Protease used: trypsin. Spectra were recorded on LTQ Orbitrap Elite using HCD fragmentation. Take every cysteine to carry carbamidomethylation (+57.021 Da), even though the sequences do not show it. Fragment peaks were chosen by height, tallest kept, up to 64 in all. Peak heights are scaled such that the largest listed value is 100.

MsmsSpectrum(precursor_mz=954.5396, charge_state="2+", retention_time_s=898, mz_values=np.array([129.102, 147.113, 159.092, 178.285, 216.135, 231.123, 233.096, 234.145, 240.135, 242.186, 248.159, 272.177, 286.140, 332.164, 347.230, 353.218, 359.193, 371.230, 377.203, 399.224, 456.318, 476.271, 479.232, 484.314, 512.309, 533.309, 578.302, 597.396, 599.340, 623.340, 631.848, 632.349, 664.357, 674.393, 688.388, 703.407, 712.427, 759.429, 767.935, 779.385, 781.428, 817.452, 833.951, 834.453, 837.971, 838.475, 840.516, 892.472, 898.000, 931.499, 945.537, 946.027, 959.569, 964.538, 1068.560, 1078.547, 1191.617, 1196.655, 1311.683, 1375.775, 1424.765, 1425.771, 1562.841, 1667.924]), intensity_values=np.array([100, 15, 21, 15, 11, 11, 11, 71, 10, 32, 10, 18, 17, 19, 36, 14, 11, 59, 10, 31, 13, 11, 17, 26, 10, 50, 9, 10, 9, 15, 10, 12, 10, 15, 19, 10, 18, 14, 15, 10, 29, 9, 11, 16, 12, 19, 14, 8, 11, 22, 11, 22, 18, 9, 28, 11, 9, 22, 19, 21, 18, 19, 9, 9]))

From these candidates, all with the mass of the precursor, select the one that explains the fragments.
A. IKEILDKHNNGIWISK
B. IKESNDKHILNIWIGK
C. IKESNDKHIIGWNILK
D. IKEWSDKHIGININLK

IKEILDKHNNGIWISK, labeled A. Totals of matched b and y ions: 23 for A, 6 for B, 5 for C and 6 for D.

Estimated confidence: 99%
Peaks accounted for: 147.113 y1, 234.145 y2, 347.230 y3, 533.309 y4, 817.452 y7, 931.499 y8, 1068.560 y9, 1196.655 y10, 1311.683 y11, 1424.765 y12, 833.951 y14++, 898.000 y15++, 242.186 b2, 371.230 b3, 484.314 b4, 597.396 b5, 712.427 b6, 840.516 b7, 631.848 b11++, 1375.775 b12, 688.388 b12++, 781.428 b13++, 837.971 b14++, 129.102 y1-H2O, 216.135 y2-H2O, 353.218 b3-H2O, 959.569 b8-H2O, 623.340 b11-NH3++, 456.318 a4, 945.537 precursor-H2O++, 946.027 precursor-NH3++, 159.092 Imm-W, 632.349 b11++ M+1, 834.453 y14++ M+1, 838.475 b14++ M+1, 1425.771 y12 M+1